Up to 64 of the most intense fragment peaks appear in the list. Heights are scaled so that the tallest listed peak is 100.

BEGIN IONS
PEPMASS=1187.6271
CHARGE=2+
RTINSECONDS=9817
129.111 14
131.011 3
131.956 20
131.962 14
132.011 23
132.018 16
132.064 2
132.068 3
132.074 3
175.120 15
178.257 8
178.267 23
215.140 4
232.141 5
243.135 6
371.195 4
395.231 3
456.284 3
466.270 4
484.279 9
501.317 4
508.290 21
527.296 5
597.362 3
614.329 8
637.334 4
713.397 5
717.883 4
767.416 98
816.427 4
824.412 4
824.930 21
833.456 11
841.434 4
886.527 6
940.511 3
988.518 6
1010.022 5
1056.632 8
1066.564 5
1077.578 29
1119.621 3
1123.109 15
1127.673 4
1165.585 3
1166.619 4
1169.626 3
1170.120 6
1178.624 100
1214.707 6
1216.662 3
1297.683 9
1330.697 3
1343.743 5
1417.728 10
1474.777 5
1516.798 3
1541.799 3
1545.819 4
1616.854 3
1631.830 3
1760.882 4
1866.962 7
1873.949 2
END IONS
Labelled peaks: 175.120 [y1+] | 215.140 [a2+] | 232.141 [y2+] | 243.135 [b2+] | 371.195 [internal GAIE] | 395.231 [b4-H2O+] | 456.284 [a5+] | 466.270 [b5-H2O+] | 484.279 [b5+] | 508.290 [y4+] | 597.362 [b6+] | 637.334 [y5+] | 717.883 [y12++] | 767.416 [y13++] | 816.427 [y7-NH3+] | 824.930 [y14++] | 833.456 [y7+] | 841.434 [b8+] | 940.511 [b9+] | 1010.022 [y18++] | 1066.564 [y19++] | 1077.578 [y9+] | 1123.109 [y20++] | 1178.624 [parent-H2O++] | 1216.662 [y10-NH3+] | 1297.683 [b12+] | 1330.697 [y11-NH3+] | 1417.728 [y12-NH3+] | 1516.798 [y13-NH3+] | 1541.799 [b14+] | 1631.830 [y14-NH3+] | 1760.882 [y15-NH3+] | 1866.962 [b17+] | 1873.949 [y16-NH3+]
Top hit: ELLGAIEDVSNRPFPVEYIGR, 99%
Mods: none; Molecular formula: C107H168N28O33; Precursor mass error: +2.9 ppm; Intensity explained: 66%; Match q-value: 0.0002; From protein: UDP-glucose 4-epimerase (galE3, Q2K357); Precursor neutral mass: 2373.240 Da

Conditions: This sample is of Rhizobium etli CFN 42 origin. The sample: strain: CFN42; material: bacteroids from root nodules; setting: symbiosis with Phaseolus vulgaris; time: 18 days post-inoculation. Digestion was done with trypsin. Instrument: LTQ; fragmentation: HCD.